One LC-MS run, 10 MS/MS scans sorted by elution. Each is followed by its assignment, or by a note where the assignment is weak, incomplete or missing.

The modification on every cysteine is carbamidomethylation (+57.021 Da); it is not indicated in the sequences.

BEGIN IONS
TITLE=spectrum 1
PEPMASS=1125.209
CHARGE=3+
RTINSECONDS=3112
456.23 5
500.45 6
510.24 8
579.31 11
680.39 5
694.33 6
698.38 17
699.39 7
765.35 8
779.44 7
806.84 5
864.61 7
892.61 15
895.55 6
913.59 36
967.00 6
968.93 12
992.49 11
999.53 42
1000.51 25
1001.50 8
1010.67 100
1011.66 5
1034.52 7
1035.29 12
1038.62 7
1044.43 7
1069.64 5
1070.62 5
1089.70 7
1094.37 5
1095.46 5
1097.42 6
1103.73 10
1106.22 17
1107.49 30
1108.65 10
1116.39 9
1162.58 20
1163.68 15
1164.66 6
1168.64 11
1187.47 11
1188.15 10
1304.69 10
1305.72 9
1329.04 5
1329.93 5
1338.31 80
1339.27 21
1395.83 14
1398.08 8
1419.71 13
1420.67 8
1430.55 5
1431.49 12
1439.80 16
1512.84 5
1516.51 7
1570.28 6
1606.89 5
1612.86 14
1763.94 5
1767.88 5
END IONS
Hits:
1. LEVGLADPQ[+0.9840]DEHPHIDSVTGVYPHADFQER via the M+1 peak	0.85
Modified residues: deamidation on Q9
Calculated mass: 3371.5695 Da
Backbone bonds with an ion: 14 of 29
Assignments: y8^2 500.45, y4 579.31, b7-H2O 680.39, y5 694.33, b7 698.38, b7 13C 699.39, y6 765.35, y23^3 892.61, b18-H2O^2 or b18-NH3^2 968.93, y26^3 992.49, y8 999.53, y8 13C 1000.51, y18^2 1034.52, b21^2 1106.22, y9 1162.58, y9 13C 1163.68, b11 1168.64, b22^2 1187.47, b24^2 1304.69, y23^2 1338.31, y24^2 1395.83, y12 1419.71, y12 13C 1420.67, y25^2 1431.49, y27^2 1516.51, b16 1767.88

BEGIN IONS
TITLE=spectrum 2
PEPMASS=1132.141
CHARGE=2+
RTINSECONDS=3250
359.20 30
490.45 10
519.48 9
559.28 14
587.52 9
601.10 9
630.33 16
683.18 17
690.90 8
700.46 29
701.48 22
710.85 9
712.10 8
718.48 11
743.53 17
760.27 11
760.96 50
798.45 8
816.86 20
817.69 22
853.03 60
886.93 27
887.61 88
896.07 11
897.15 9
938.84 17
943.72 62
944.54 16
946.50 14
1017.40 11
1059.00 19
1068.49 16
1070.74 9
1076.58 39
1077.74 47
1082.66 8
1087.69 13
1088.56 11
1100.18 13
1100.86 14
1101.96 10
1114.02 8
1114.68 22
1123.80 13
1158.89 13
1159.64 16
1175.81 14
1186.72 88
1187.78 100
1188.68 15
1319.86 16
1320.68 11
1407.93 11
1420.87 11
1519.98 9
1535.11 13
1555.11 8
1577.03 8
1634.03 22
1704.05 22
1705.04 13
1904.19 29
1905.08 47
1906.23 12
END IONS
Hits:
1. RLGASVVATTMVPHVIASIPDK via the M+1 peak	0.99
Modified residues: none
Calculated mass: 2261.2566 Da
Backbone bonds with an ion: 9 of 21
Assignments: y3 359.20, y5 559.28, y6 630.33, y7 743.53, b18^2 896.07, b19-H2O^2 943.72, b11-NH3 1070.74, y10 1076.58, b11 1087.69, b11 13C 1088.56, y11 1175.81, b12 1186.72, y13 1407.93, b14 1420.87, b15 1519.98, b17 1704.05, b17 13C 1705.04, b19 1904.19

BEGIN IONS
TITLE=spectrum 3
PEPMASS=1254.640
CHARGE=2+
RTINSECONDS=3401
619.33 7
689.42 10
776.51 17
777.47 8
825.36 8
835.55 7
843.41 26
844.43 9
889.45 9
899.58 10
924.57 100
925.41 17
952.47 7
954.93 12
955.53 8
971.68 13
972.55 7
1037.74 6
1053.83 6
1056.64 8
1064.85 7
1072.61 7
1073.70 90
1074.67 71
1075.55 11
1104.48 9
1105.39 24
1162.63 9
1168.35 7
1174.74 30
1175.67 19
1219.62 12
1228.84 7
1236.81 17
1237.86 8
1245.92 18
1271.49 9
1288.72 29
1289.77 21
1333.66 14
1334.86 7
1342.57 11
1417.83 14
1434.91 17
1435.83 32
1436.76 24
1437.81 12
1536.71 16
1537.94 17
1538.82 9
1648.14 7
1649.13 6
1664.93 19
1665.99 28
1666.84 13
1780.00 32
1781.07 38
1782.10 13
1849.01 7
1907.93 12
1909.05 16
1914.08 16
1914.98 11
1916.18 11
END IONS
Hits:
1. ALDNSVKDQTFNTPSLSALQMAR via the M+1 peak	0.95
Modified residues: none
Calculated mass: 2506.2486 Da
Backbone bonds with an ion: 11 of 22
Assignments: y6 689.42, y7 776.51, y7 13C 777.47, b8 843.41, b8 13C 844.43, y8 889.45, b9 971.68, b9 13C 972.55, y10-NH3 1056.64, b10 1072.61, y10 1073.70, y10 13C 1074.67, y11 1174.74, y11 13C 1175.67, b11 1219.62, y12 1288.72, y12 13C 1289.77, b12 1333.66, b12 13C 1334.86, y13-H2O or b13-NH3 1417.83, b13 1434.91, y13 1435.83, y13 13C 1436.76, y15 1664.93, y16 1780.00, y16 13C 1781.07, y17 1907.93, y17 13C 1909.05

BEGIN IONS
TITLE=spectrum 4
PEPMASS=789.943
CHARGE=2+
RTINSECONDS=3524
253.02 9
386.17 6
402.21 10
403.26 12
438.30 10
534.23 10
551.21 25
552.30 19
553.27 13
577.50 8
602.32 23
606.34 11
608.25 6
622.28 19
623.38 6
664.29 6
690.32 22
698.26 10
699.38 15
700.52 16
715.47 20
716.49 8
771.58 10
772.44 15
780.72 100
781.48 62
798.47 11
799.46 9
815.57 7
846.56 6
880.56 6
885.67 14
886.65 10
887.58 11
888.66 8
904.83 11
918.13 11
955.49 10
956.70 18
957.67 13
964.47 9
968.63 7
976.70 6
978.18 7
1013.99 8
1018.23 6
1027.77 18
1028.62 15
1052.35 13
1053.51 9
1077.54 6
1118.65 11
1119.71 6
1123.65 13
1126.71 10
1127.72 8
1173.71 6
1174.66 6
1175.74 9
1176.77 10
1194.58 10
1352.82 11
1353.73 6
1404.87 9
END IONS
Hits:
1. QAHDVAAGLLSLGLGR via the M+1 peak	0.99
Modified residues: none
Calculated mass: 1576.8685 Da
Backbone bonds with an ion: 7 of 15
Assignments: y4 402.21, b5-NH3 534.23, b5 551.21, y6 602.32, b6 622.28, b6 13C 623.38, y7 715.47, y7 13C 716.49, p-H2O^2 780.72, b9-NH3 846.56, y9 885.67, y9 13C 886.65, y10 956.70, y10 13C 957.67, b10 976.70, y11 1027.77, y12 1126.71, y12 13C 1127.72, b12 1176.77

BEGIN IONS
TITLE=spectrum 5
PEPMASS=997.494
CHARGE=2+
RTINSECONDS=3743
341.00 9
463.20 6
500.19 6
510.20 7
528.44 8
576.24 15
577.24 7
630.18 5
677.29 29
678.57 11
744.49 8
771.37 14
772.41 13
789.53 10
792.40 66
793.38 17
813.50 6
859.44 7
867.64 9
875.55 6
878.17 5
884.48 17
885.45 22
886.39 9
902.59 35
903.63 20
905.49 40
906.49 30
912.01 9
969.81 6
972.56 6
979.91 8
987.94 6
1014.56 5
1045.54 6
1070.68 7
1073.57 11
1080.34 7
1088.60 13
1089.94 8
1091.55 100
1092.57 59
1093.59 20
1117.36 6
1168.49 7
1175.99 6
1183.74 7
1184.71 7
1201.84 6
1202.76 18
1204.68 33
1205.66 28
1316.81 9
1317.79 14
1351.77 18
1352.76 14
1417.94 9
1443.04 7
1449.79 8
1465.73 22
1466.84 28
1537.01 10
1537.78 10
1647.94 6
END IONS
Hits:
1. VAASQANFIWLDTGGDTAR via the M+1 peak	0.99
Modified residues: none
Calculated mass: 1991.9701 Da
Backbone bonds with an ion: 9 of 18
Assignments: a6 500.19, b6-H2O 510.20, b6 528.44, y6 576.24, y6 13C 577.24, y7 677.29, b8-H2O 771.37, b8 789.53, y8 792.40, y8 13C 793.38, y16-H2O^2 867.64, b9-H2O 884.48, b9-NH3 885.45, b9-NH3 13C 886.39, b9 902.59, b9 13C 903.63, y9 905.49, y17^2 912.01, p-H2O^2 987.94, b10-H2O 1070.68, y10-H2O 1073.57, b10 1088.60, y10 1091.55, y10 13C 1092.57, b11-H2O 1183.74, b11-NH3 1184.71, b11 1201.84, y11 1204.68, y11 13C 1205.66, b12 1316.81, y12 1351.77, y12 13C 1352.76, y13 1465.73, y15-NH3 1647.94

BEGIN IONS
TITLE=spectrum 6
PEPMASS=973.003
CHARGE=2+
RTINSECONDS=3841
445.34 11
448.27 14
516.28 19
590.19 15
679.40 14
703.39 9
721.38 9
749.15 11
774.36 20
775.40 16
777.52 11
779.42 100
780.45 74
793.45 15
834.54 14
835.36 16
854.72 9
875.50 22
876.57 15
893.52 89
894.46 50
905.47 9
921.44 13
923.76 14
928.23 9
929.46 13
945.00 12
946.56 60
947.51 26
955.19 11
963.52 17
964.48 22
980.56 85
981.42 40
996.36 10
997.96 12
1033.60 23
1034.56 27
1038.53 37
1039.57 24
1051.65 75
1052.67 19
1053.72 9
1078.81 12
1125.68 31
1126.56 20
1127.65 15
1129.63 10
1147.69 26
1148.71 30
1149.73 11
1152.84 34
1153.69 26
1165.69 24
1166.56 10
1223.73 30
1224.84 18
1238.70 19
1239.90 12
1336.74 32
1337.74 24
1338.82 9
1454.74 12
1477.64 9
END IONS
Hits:
1. YLMTVIATASNPSFSVSR via the M+1 peak	0.95
2. YLMTVIATASN[+0.9840]PSFSVSR	0.05
Modified residues: none
Calculated mass: 1942.9822 Da
Backbone bonds with an ion: 7 of 17
Assignments for the leading candidate: y4 448.27, b6-H2O 703.39, b6 721.38, y7 779.42, y16^2 834.54, b8-H2O or y8-H2O 875.50, y8 or b8 893.52, b9-H2O 946.56, b9-H2O 13C 947.51, y9 980.56, y9 13C 981.42, b10-H2O or y10-H2O 1033.60, y10 or b10 1051.65, b11-H2O 1147.69, b11-NH3 1148.71, b11-NH3 13C 1149.73, y11 1152.84, y11 13C 1153.69, b11 1165.69, b11 13C 1166.56, y12 1223.73, y12 13C 1224.84, y13 1336.74, y13 13C 1337.74

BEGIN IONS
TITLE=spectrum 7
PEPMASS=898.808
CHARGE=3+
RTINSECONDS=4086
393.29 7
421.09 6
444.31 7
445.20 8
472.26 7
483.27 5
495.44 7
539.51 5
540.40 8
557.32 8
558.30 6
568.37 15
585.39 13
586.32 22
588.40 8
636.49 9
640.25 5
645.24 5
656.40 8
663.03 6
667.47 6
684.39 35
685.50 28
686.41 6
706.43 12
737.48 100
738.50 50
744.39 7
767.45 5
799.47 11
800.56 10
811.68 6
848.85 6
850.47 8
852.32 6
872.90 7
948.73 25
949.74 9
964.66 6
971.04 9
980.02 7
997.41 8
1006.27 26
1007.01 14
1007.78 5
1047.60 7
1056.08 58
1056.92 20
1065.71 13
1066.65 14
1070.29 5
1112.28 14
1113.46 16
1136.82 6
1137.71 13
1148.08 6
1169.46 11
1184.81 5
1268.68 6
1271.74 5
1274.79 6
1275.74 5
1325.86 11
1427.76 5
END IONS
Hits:
1. FPNLLVN[+0.9840]GSSGIAVGMATNIPTHNLR	0.80
2. FPNLLVNGSSGIAVGMATN[+0.9840]IPTHNLR	0.10
Assignments for the leading candidate: a4 444.31, b4 472.26, a5 557.32, b5-NH3 568.37, b5 585.39, b13^2 636.49, y5 640.25, y12^2 663.03, b6-NH3 667.47, b6 684.39, y6 737.48, y6 13C 738.50, b7 799.47, y7 850.47, y19^2 948.73, y8 964.66, y20^2 1006.27, y9-H2O 1047.60, y9 1065.71, y22^2 1112.28, b13 1271.74, b15 1427.76

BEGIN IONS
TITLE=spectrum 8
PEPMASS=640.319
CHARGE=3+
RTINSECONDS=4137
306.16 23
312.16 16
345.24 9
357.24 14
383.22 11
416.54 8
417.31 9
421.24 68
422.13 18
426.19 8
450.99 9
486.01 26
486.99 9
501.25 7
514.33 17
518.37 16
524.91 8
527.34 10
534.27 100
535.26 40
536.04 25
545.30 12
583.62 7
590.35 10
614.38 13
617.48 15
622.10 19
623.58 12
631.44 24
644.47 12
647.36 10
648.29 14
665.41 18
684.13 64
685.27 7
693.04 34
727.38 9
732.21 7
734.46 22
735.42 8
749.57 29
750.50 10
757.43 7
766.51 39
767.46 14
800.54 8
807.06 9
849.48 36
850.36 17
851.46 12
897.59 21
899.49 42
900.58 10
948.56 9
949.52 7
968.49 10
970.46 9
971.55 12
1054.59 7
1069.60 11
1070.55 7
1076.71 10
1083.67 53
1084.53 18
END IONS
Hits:
1. VPGDVGM[+15.9949]AGVAVDSILDMR via the M+1 peak	0.98
Modified residues: oxidation on M7
Calculated mass: 1916.9336 Da
Backbone bonds with an ion: 9 of 18
Assignments: y2 306.16, y3 421.24, y3 13C 422.13, b11^2 486.01, y9-H2O^2 501.25, y4 534.27, y4 13C 535.26, y5 647.36, b15-H2O^2 684.13, b15^2 693.04, y6 734.46, y6 13C 735.42, b16^2 749.57, y15-H2O^2 766.51, b9 800.54, b17^2 807.06, y7 849.48, y7 13C 850.36, b10 899.49, b10 13C 900.58, y8 948.56, y8 13C 949.52, b11 970.46, b12 1069.60, b12 13C 1070.55

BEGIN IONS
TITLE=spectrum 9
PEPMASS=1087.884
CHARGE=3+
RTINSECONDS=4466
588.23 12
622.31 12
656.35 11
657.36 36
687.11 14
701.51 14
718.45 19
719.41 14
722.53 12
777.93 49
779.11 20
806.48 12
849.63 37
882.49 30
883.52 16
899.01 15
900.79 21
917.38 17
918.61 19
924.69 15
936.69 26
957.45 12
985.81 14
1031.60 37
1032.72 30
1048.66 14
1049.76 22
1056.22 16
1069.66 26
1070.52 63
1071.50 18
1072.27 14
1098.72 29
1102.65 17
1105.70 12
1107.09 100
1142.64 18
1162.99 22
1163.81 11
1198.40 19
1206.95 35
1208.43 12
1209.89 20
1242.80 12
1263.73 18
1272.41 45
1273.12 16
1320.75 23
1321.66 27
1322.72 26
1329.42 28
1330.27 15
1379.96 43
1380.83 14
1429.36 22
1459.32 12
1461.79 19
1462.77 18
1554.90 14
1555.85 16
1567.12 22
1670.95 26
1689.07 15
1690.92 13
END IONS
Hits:
1. YLQVTLM[+15.9949]SIPVGESIGWEVHPETDQFLR via the M+1 peak	0.25
Assignments: b5-NH3 588.23, b6 718.45, y19^2 1098.72, y9 1142.64, y22^2 1272.41

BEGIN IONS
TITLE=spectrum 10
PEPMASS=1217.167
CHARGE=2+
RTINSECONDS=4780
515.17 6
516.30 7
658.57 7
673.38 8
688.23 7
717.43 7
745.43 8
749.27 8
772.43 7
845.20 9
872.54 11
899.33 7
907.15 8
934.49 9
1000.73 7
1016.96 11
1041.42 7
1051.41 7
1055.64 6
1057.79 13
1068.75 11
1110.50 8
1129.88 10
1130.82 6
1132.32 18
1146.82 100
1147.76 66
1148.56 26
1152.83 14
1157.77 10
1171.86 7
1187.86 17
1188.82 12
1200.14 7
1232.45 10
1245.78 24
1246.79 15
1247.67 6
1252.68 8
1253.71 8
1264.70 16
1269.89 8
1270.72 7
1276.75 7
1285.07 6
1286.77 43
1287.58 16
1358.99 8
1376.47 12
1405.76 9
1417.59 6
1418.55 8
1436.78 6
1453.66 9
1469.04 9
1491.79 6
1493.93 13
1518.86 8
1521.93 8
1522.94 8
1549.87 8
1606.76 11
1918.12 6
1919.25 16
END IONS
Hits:
1. VTSNLPIWYLVPDGIVQYINK via the M+1 peak	0.50
2. VTSN[+0.9840]LPIWYLVPDGIVQYINK	0.30
Assignments for the leading candidate: b5 515.17, y8 934.49, b9-NH3 1057.79, y10 1146.82, y10 13C 1147.76, b10 1187.86, b10 13C 1188.82, y11 1245.78, y11 13C 1246.79, b11-NH3 1269.89, b11-NH3 13C 1270.72, b11 1286.77, b11 13C 1287.58, y12 1358.99, y13 1521.93, y13 13C 1522.94, y16 1918.12

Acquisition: Species sampled: Cutibacterium granulosum DSM 20700. The proteins were cleaved with trypsin. Fragmentation: CID; instrument: Orbitrap Fusion Lumos. Expect fragment mass errors of up to 0.5 m/z.